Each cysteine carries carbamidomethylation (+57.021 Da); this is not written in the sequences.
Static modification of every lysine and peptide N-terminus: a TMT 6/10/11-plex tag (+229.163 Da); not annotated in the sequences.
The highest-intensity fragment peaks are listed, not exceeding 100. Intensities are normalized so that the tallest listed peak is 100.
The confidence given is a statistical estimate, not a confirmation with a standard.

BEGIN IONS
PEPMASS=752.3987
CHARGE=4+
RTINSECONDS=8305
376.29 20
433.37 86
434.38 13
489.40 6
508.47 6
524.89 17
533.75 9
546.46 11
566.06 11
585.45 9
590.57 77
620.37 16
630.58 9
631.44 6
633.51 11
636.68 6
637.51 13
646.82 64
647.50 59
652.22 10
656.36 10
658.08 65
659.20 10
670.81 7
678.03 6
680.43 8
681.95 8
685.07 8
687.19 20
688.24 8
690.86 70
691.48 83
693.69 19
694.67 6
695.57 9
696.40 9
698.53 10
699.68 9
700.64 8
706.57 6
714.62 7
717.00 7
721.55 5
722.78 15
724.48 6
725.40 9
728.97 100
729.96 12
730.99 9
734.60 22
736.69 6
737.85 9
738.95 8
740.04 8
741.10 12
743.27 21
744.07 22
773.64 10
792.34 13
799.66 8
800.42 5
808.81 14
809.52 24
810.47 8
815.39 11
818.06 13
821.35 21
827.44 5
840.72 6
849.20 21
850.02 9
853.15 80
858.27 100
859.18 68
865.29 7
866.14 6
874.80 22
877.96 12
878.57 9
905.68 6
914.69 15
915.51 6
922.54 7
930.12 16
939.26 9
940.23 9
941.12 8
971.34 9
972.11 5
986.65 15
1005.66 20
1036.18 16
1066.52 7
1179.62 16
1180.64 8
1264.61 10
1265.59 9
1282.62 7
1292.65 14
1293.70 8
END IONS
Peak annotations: [(858.27, "y15 2+"), (433.37, "y2"), (590.57, "b9 2+"), (874.80, "b15 2+"), (376.29, "y1"), (1179.62, "b9"), (914.69, "y16 2+"), (722.78, "y12 2+"), (1292.65, "b10"), (434.38, "y2 iso1"), (818.06, "b14 2+"), (633.51, "y4"), (546.46, "y3"), (566.06, "y9 2+"), (939.26, "b16 2+"), (971.34, "y17 2+"), (630.58, "y10 2+"), (1180.64, "b9 iso1"), (1293.70, "b10 iso1"), (1066.52, "b8"), (905.68, "y16-H2O 2+")]
Proposed sequence: YDLESASAILPSSAIEDPDLGSLGK (good, 90%)
Modified residues: only the fixed ones
Elemental formula: C127[13C]8H218N28[15N]2O46
Intensity explained: 26%
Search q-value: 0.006
Protein match: Rab11 family-interacting protein 5 (RAB11FIP5, Q9BXF6)
Position in protein: 203-227
Neutral mass: 3005.566 Da
Order not fixed by the main ion series: Y1-A8, P11-S13, D17-G21

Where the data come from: The specimen is from Homo sapiens. Enzyme: trypsin. Instrument used: Orbitrap Fusion Lumos. Fragmentation used: CID. MS2 resolution: low (0.5 m/z tolerance).